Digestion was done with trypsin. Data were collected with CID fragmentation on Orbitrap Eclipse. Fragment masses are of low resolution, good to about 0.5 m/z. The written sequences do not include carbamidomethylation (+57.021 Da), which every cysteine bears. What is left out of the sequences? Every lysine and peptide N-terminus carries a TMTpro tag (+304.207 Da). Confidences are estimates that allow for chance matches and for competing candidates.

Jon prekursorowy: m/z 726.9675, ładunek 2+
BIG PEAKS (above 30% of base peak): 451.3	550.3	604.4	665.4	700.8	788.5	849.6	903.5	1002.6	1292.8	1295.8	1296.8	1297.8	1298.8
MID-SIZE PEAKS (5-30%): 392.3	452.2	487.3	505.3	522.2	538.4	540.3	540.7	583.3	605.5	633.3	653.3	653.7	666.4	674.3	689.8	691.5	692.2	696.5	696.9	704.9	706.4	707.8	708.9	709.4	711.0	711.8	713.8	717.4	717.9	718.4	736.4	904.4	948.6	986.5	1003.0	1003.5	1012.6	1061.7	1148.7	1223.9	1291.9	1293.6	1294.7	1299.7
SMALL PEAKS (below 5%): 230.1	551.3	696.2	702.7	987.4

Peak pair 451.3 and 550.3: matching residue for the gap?
Here the gap is 99.0, a match for valine (V) with its residue mass of 99.1.

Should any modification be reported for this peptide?
The answer is no.

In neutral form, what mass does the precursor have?
1451.920 Da. Working: subtract the proton mass 1.00728 from the m/z, then multiply by 2.

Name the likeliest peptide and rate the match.
SLVLADVK
Assignment confidence: 99%
Next best: n/a

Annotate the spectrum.
y1 +K 451.3
y2 +V 550.3
y3 +D 665.4
y4 +A 736.4
y5 +L 849.6
y6 +V 948.6
y7 +L 1061.7
b1 +S 392.3
b2 +L 505.3
b3 +V 604.4
b4 +L 717.4
b5 +A 788.5
b6 +D 903.5
b7 +V 1002.6
b2-H2O 487.3
p-H2O²⁺ 717.9
y1 M+1 452.2
y2 M+1 551.3
b3 M+1 605.5
y3 M+1 666.4
b6 M+1 904.4